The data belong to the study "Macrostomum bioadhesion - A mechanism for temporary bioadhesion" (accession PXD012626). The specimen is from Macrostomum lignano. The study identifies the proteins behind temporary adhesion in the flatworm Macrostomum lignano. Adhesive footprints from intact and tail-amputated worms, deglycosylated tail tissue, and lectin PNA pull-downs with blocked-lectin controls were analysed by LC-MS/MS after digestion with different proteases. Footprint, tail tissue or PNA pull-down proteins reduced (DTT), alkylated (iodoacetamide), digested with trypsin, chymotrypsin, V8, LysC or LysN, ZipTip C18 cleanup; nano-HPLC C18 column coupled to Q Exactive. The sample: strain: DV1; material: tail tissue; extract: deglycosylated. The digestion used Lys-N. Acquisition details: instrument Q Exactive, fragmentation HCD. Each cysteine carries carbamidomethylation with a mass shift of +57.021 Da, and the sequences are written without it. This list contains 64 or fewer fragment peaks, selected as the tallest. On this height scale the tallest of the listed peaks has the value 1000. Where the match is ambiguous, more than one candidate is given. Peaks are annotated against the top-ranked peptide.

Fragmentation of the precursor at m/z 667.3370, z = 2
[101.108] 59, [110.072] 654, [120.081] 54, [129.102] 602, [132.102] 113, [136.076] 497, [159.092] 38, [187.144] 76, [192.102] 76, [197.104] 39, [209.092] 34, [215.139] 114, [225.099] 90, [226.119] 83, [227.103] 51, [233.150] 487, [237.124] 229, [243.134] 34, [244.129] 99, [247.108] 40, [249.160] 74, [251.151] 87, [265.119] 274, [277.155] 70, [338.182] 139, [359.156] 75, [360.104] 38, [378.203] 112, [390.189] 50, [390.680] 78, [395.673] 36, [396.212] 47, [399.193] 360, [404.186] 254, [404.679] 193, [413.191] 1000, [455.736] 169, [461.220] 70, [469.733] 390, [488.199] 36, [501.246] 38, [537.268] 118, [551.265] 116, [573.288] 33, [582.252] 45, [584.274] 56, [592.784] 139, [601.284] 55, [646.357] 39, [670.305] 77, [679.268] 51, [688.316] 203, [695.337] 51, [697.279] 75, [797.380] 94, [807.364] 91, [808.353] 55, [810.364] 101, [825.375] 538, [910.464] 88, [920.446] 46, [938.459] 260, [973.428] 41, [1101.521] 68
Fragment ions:
y1 +L 132.102
y2 +T 233.150
y3 +Y 396.212
y5 +HL 646.357
b2 +KD 244.129
b3 +D 359.156
b4 +E 488.199
b5 +L 601.284
b6 +S 688.316
b7 +H 825.375
b7(2+) 413.191
b8 +L 938.459
b8(2+) 469.733
b9 +Y 1101.521
b9(2+) 551.265
y2-H2O 215.139
y3-H2O 378.203
b2-H2O 226.119
b2-NH3 227.103
b6-H2O 670.305
b7-H2O 807.364
b7-NH3 808.353
b7-H2O(2+) 404.186
b7-NH3(2+) 404.679
b8-H2O 920.446
b8-NH3(2+) 461.220
b10-H2O(2+) 592.784
a1 101.108
a5 573.288
a7 797.380
a8 910.464
int. SH-CO 197.104
int. SH 225.099
int. YT-CO 237.124
int. EL 243.134
int. YT-H2O 247.108
int. LY-CO 249.160
int. HL 251.151
int. YT 265.119
int. LY 277.155
int. LSH 338.182
int. DDE 360.104
int. SHLY 501.246
immonium H 110.072
immonium Y 136.076
Peptide call: KDDELSHLYTL
Confidence: secure, 99%
Modifications: none
Elemental formula: C59H92N14O21
Error: +2.5 ppm
Matched intensity: 78%
Bonds covered: 9 of 10
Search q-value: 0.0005
Measured neutral mass: 1332.659 Da
Peptide ends: one end was not made by the enzyme
Order not fixed by the main ion series: K1-D2